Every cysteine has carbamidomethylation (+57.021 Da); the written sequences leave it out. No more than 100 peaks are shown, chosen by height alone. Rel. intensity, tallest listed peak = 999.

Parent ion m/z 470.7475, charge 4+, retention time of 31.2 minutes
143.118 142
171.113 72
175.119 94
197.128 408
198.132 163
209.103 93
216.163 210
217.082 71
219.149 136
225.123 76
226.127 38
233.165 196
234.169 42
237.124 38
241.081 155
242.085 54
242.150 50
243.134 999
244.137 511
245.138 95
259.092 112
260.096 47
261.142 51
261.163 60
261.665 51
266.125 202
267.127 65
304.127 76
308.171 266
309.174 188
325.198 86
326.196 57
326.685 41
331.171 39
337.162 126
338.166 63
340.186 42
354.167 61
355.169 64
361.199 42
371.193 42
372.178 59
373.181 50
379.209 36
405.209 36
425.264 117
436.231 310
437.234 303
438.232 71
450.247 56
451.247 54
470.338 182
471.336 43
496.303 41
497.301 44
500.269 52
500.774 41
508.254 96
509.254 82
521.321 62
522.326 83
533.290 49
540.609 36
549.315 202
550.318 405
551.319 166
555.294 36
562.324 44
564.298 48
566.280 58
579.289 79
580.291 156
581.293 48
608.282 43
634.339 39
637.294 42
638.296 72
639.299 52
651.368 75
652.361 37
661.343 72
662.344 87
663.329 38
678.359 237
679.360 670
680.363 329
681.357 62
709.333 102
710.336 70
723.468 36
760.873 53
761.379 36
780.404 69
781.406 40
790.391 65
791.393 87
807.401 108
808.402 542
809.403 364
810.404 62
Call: LFVGGIKEDTEEHHLR - 0.45 / IFVGGIKEDTEEHHLR - 0.45
Measured neutral mass: 1878.961 Da
Fragment matches (top candidate):
mz,ion
175.119,y1+
233.165,a2+
234.169,a2+ isotope
261.163,b2+
425.264,y3+
540.609,y14+++
562.324,y4+
638.296,y10-H2O++
760.873,y13++
761.379,y13++ isotope

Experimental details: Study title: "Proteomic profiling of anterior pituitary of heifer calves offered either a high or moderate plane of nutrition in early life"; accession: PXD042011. The specimen is from Bos taurus. Frozen pituitary tissue was bead-homogenised and the protein extracted, then digested with the PreOmics iST kit. Label-free LC-MS/MS used an M-Class UPLC coupled to a Q Exactive HF-X in random order. Proteins were quantified with MaxQuant. Experimental condition: material: anterior pituitary; time: 21 weeks of age. For digestion, trypsin was used. The fragmentation method was HCD.